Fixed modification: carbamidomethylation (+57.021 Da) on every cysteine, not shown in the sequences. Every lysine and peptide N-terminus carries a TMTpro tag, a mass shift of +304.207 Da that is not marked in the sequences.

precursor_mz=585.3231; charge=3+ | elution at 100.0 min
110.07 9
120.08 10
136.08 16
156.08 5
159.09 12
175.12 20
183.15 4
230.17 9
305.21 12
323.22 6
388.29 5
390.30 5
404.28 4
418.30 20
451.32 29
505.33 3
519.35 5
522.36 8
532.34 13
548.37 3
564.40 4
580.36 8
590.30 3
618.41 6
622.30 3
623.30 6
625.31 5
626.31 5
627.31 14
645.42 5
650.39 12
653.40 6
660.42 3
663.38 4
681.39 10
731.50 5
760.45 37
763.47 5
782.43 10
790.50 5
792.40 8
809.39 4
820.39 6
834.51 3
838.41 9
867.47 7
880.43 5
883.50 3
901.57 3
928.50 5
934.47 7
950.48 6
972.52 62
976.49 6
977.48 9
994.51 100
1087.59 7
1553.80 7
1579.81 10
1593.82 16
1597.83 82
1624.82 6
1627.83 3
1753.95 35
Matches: {"LNIDPATITWQR with a sodium ion in place of a proton (+21.982 Da) (unlocalised)": "very likely, 90%"}
From protein: Monofunctional C1-tetrahydrofolate synthase, mitochondrial (Mthfd1l, Q3V3R1)
Protein positions: 563-574
Assignments:
ion	m/z
y8	972.52
precursor	1753.95
b1	418.30
y1	175.12
b2	532.34
whole tag	305.21
immonium W	159.09
b4	782.43
a1	390.30
b3	645.42
y4	590.30

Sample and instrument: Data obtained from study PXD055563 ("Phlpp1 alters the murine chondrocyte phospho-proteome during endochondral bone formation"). organism=Mus musculus. Conditions of this sample: material: chondrocytes; extract: total protein (unenriched); fraction: 12. The protein sample was treated with trypsin for digestion. Acquired on Orbitrap Fusion Lumos.